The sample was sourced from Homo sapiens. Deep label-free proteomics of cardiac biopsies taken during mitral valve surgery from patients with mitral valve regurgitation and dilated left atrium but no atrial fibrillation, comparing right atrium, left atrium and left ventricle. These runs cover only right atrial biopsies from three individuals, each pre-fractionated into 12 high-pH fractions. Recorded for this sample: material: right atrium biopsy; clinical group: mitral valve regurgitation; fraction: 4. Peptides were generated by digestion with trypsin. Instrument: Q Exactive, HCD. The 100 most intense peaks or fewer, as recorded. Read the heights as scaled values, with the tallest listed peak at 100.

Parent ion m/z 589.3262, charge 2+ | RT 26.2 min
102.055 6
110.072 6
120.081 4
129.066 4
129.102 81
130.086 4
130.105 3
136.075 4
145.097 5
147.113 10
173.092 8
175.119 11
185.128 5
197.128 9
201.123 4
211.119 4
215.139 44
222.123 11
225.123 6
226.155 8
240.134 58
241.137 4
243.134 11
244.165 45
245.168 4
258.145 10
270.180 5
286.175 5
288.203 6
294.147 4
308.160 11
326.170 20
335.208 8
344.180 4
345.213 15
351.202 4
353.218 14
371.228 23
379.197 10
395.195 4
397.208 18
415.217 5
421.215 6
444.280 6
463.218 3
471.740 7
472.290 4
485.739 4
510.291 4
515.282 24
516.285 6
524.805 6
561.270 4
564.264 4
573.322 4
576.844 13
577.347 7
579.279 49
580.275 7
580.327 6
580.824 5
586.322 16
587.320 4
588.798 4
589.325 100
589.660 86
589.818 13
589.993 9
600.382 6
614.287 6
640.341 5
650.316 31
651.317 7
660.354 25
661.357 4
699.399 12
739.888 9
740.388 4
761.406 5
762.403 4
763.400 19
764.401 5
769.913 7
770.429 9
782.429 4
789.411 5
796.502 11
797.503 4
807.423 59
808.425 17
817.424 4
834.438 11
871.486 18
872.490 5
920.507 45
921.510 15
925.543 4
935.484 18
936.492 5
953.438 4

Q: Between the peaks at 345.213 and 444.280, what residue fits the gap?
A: Observed 99.067, residue mass 99.068, matched to valine (V).

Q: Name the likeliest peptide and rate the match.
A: EKIFSEVTPK
Estimated confidence: 99%

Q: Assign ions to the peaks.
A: 589.325 parent^2 | 129.102 y1-H2O | 807.423 y7 | 240.134 b2-H2O | 244.165 y2 | 920.507 y8 | 660.354 y6 | 371.228 b3 | 808.425 y7 isotope | 345.213 y3 | 921.510 y8 isotope | 353.218 b3-H2O | 147.113 y1 | 258.145 b2 | 226.155 y2-H2O | 524.805 y9^2 | 444.280 y4 | 102.055 a1 | 789.411 y7-H2O | 120.081 imm F | 573.322 y5 | 661.357 y6 isotope | 241.137 b2-H2O isotope | 245.168 y2 isotope | 130.086 y1-NH3 | 463.218 FSEV internal | 130.105 y1-H2O isotope
Looks chimeric with: EITALAPSTM(+15.99)K [z=2] - 243.134 b2 | 294.147 y2 | 344.180 b3 | 395.195 y3 | 415.217 b4 | 579.279 y5 | 650.316 y6 | 763.400 y7 | 834.438 y8 | 935.484 y9